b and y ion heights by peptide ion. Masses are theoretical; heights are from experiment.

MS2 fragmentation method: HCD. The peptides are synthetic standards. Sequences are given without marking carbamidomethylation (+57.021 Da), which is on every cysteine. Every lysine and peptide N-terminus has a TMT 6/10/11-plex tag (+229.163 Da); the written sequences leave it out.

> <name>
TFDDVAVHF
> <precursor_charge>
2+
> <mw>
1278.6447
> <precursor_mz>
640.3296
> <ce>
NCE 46
| mass/charge | Abundance (%) | Ion |
| ---: | ---: | ---: |
| 303.145 | 10 | y2+ |
| 331.218 | 7 | b1+ |
| 478.286 | 4 | b2+ |
| 593.313 | 16 | b3+ |
| 708.340 | 100 | b4+ |
| 807.409 | 21 | b5+ |
| 878.446 | 11 | b6+ |

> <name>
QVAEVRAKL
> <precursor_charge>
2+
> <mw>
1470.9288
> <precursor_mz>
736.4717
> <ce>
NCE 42
| mass/charge | Abundance (%) | Ion |
| ---: | ---: | ---: |
| 358.229 | 100 | b1+ |
| 408.287 | 12 | y5++ |
| 456.777 | 5 | b6++ |
| 457.297 | 43 | b2+ |
| 489.360 | 18 | y2+ |
| 528.334 | 29 | b3+ |
| 557.861 | 3 | y8++ |
| 560.397 | 29 | y3+ |
| 657.377 | 46 | b4+ |
| 670.924 | 6 | b8++ |
| 716.498 | 5 | y4+ |
| 756.445 | 16 | b5+ |
| 815.566 | 35 | y5+ |
| 912.546 | 5 | b6+ |
| 944.609 | 6 | y6+ |
| 983.584 | 6 | b7+ |
| 1015.646 | 17 | y7+ |
| 1114.715 | 18 | y8+ |

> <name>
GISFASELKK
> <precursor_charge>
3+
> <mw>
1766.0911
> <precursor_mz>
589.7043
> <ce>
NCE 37
| mass/charge | Abundance (%) | Ion |
| ---: | ---: | ---: |
| 287.192 | 52 | b1+ |
| 367.270 | 17 | y2++ |
| 376.276 | 75 | y1+ |
| 400.276 | 50 | b2+ |
| 423.812 | 82 | y3++ |
| 487.308 | 38 | b3+ |
| 531.850 | 36 | y5++ |
| 567.368 | 36 | y6++ |
| 634.376 | 39 | b4+ |
| 640.903 | 31 | y7++ |
| 684.419 | 100 | y8++ |
| 696.419 | 48 | b9++ |
| 705.413 | 90 | b5+ |
| 733.534 | 22 | y2+ |
| 740.961 | 23 | y9++ |
| 792.445 | 22 | b6+ |
| 846.618 | 14 | y3+ |
| 921.488 | 48 | b7+ |
| 975.660 | 11 | y4+ |
| 1034.572 | 22 | b8+ |
| 1062.692 | 26 | y5+ |
| 1133.729 | 19 | y6+ |
| 1280.798 | 7 | y7+ |
| 1367.830 | 6 | y8+ |

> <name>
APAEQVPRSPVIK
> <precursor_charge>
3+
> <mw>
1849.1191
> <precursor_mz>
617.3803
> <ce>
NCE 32
| mass/charge | Abundance (%) | Ion |
| ---: | ---: | ---: |
| 301.207 | 39 | b1+ |
| 343.244 | 2 | y4++ |
| 376.276 | 14 | y1+ |
| 398.260 | 1 | b2+ |
| 469.297 | 4 | b3+ |
| 489.360 | 8 | y2+ |
| 513.337 | 10 | y7++ |
| 539.814 | 15 | b8++ |
| 562.871 | 4 | y8++ |
| 583.330 | 14 | b9++ |
| 588.428 | 2 | y3+ |
| 598.340 | 23 | b4+ |
| 626.901 | 36 | y9++ |
| 681.391 | 5 | b11++ |
| 685.481 | 22 | y4+ |
| 691.422 | 2 | y10++ |
| 726.398 | 20 | b5+ |
| 726.940 | 3 | y11++ |
| 737.933 | 8 | b12++ |
| 772.513 | 14 | y5+ |
| 775.467 | 100 | y12++ |
| 825.467 | 18 | b6+ |
| 1025.667 | 1 | y7+ |

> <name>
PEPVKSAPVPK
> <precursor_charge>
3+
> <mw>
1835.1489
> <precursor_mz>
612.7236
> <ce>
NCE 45
| mass/charge | Abundance (%) | Ion |
| ---: | ---: | ---: |
| 237.168 | 1 | y2++ |
| 376.276 | 11 | y1+ |
| 456.266 | 28 | b2+ |
| 473.328 | 100 | y2+ |
| 505.326 | 7 | b5++ |
| 548.842 | 12 | b6++ |
| 553.318 | 3 | b3+ |
| 572.397 | 3 | y3+ |
| 584.361 | 14 | b7++ |
| 592.892 | 3 | y7++ |
| 632.887 | 4 | b8++ |
| 642.426 | 2 | y8++ |
| 652.387 | 6 | b4+ |
| 669.450 | 16 | y4+ |
| 682.421 | 5 | b9++ |
| 690.953 | 12 | y9++ |
| 740.487 | 4 | y5+ |
| 827.519 | 5 | y6+ |
| 1184.777 | 1 | y7+ |

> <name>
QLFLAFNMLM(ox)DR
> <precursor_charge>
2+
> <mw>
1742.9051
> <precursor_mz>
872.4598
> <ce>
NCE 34
| mass/charge | Abundance (%) | Ion |
| ---: | ---: | ---: |
| 175.119 | 74 | y1+ |
| 290.146 | 8 | y2+ |
| 358.229 | 100 | b1+ |
| 437.181 | 4 | y3+ |
| 471.313 | 65 | b2+ |
| 618.381 | 49 | b3+ |
| 731.465 | 40 | b4+ |
| 795.349 | 4 | y6+ |
| 802.502 | 38 | b5+ |
| 942.417 | 9 | y7+ |
| 949.571 | 9 | b6+ |
| 1013.454 | 12 | y8+ |
| 1063.614 | 14 | b7+ |
| 1126.538 | 9 | y9+ |
| 1194.654 | 14 | b8+ |
| 1273.607 | 9 | y10+ |
| 1307.738 | 6 | b9+ |
| 1386.691 | 12 | y11+ |
| 1569.801 | 4 | b11+ |

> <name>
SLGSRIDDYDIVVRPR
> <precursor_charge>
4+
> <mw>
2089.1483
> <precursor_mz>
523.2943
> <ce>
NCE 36
| mass/charge | Abundance (%) | Ion |
| ---: | ---: | ---: |
| 175.119 | 6 | y1+ |
| 264.174 | 3 | y4++ |
| 272.172 | 8 | y2+ |
| 313.708 | 5 | y5++ |
| 317.202 | 4 | b1+ |
| 365.724 | 8 | b5++ |
| 370.250 | 82 | y6++ |
| 427.764 | 3 | y7++ |
| 428.273 | 3 | y3+ |
| 430.286 | 4 | b2+ |
| 479.780 | 15 | b7++ |
| 487.308 | 6 | b3+ |
| 509.296 | 20 | y8++ |
| 527.341 | 6 | y4+ |
| 537.293 | 35 | b8++ |
| 566.809 | 13 | y9++ |
| 574.340 | 4 | b4+ |
| 591.992 | 1 | y15+++ |
| 607.002 | 3 | b14+++ |
| 618.825 | 8 | b9++ |
| 624.323 | 15 | y10++ |
| 626.410 | 5 | y5+ |
| 639.353 | 4 | b15+++ |
| 676.338 | 100 | b10++ |
| 680.865 | 8 | y11++ |
| 732.880 | 11 | b11++ |
| 782.414 | 3 | b12++ |

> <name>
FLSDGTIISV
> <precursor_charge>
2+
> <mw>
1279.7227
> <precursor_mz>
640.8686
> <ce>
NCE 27
| mass/charge | Abundance (%) | Ion |
| ---: | ---: | ---: |
| 118.086 | 4 | y1+ |
| 205.118 | 49 | y2+ |
| 318.202 | 14 | y3+ |
| 431.286 | 2 | y4+ |
| 692.382 | 5 | b4+ |
| 749.403 | 3 | b5+ |
| 850.451 | 66 | b6+ |
| 963.535 | 100 | b7+ |
| 1076.619 | 36 | b8+ |

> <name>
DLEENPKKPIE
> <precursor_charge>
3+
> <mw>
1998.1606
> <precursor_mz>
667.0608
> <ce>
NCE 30
| mass/charge | Abundance (%) | Ion |
| ---: | ---: | ---: |
| 261.145 | 7 | y2+ |
| 345.197 | 51 | b1+ |
| 358.197 | 25 | y3+ |
| 458.281 | 17 | b2+ |
| 585.387 | 100 | y6++ |
| 587.324 | 41 | b3+ |
| 642.408 | 66 | y7++ |
| 642.864 | 58 | b7++ |
| 706.929 | 37 | y8++ |
| 715.455 | 27 | y4+ |
| 716.366 | 41 | b4+ |
| 771.451 | 24 | y9++ |
| 821.493 | 44 | b8++ |
| 827.993 | 46 | y10++ |
| 830.409 | 51 | b5+ |

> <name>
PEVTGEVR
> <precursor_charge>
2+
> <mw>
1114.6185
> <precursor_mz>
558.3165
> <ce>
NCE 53
| mass/charge | Abundance (%) | Ion |
| ---: | ---: | ---: |
| 175.119 | 100 | y1+ |
| 274.187 | 41 | y2+ |
| 327.223 | 2 | b1+ |
| 456.266 | 74 | b2+ |
| 460.251 | 3 | y4+ |
| 555.334 | 13 | b3+ |
| 656.382 | 9 | b4+ |
| 660.367 | 2 | y6+ |
| 713.403 | 4 | b5+ |

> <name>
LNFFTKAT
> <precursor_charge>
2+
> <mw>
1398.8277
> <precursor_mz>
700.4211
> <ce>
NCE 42
| mass/charge | Abundance (%) | Ion |
| ---: | ---: | ---: |
| 343.254 | 75 | b1+ |
| 457.297 | 100 | b2+ |
| 548.361 | 33 | y3+ |
| 604.366 | 66 | b3+ |
| 605.373 | 43 | b6++ |
| 640.892 | 8 | b7++ |
| 649.408 | 38 | y4+ |
| 751.434 | 43 | b4+ |
| 796.477 | 24 | y5+ |
| 852.482 | 24 | b5+ |
| 943.545 | 12 | y6+ |
| 1057.588 | 16 | y7+ |

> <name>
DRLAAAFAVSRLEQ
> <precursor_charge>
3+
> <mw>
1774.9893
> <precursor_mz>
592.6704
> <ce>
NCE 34
| mass/charge | Abundance (%) | Ion |
| ---: | ---: | ---: |
| 147.076 | 44 | y1+ |
| 251.153 | 44 | b2++ |
| 276.119 | 6 | y2+ |
| 307.695 | 7 | b3++ |
| 343.213 | 20 | b4++ |
| 345.197 | 18 | b1+ |
| 366.206 | 3 | y6++ |
| 378.732 | 30 | b5++ |
| 389.203 | 4 | y3+ |
| 414.250 | 51 | b6++ |
| 475.259 | 2 | y8++ |
| 487.785 | 69 | b7++ |
| 501.298 | 11 | b2+ |
| 523.303 | 100 | b8++ |
| 545.304 | 8 | y4+ |
| 572.837 | 63 | b9++ |
| 616.353 | 16 | b10++ |
| 632.336 | 50 | y5+ |
| 685.419 | 6 | b4+ |
| 694.404 | 4 | b11++ |
| 716.407 | 12 | y13++ |
| 731.405 | 44 | y6+ |
| 750.946 | 1 | b12++ |
| 756.457 | 6 | b5+ |
| 802.442 | 56 | y7+ |
| 815.467 | 7 | b13++ |
| 827.494 | 11 | b6+ |
| 949.510 | 24 | y8+ |
| 974.562 | 4 | b7+ |
| 1020.547 | 13 | y9+ |
| 1045.599 | 6 | b8+ |
| 1091.584 | 7 | y10+ |
| 1144.668 | 1 | b9+ |
| 1162.621 | 4 | y11+ |
| 1275.706 | 3 | y12+ |

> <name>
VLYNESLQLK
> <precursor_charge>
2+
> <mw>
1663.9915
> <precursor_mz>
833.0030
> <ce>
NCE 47
| mass/charge | Abundance (%) | Ion |
| ---: | ---: | ---: |
| 329.239 | 100 | b1+ |
| 376.276 | 29 | y1+ |
| 442.323 | 44 | b2+ |
| 489.360 | 13 | y2+ |
| 605.386 | 13 | b3+ |
| 617.418 | 5 | y3+ |
| 719.429 | 10 | b4+ |
| 730.502 | 2 | y4+ |
| 817.534 | 2 | y5+ |
| 848.472 | 8 | b5+ |
| 935.504 | 6 | b6+ |
| 1048.588 | 1 | b7+ |

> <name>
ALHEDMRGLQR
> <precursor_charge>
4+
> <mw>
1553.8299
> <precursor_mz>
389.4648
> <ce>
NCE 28
| mass/charge | Abundance (%) | Ion |
| ---: | ---: | ---: |
| 175.119 | 6 | y1+ |
| 276.179 | 19 | b3++ |
| 301.207 | 18 | b1+ |
| 303.178 | 4 | y2+ |
| 315.196 | 1 | y5++ |
| 340.700 | 7 | b4++ |
| 361.525 | 2 | b7+++ |
| 380.532 | 1 | b8+++ |
| 380.716 | 100 | y6++ |
| 398.214 | 43 | b5++ |
| 414.291 | 53 | b2+ |
| 418.227 | 1 | b9+++ |
| 418.884 | 1 | y10+++ |
| 438.229 | 19 | y7++ |
| 460.913 | 2 | b10+++ |
| 473.283 | 6 | y4+ |
| 502.751 | 53 | y8++ |
| 551.350 | 4 | b3+ |
| 571.280 | 6 | y9++ |
| 627.822 | 1 | y10++ |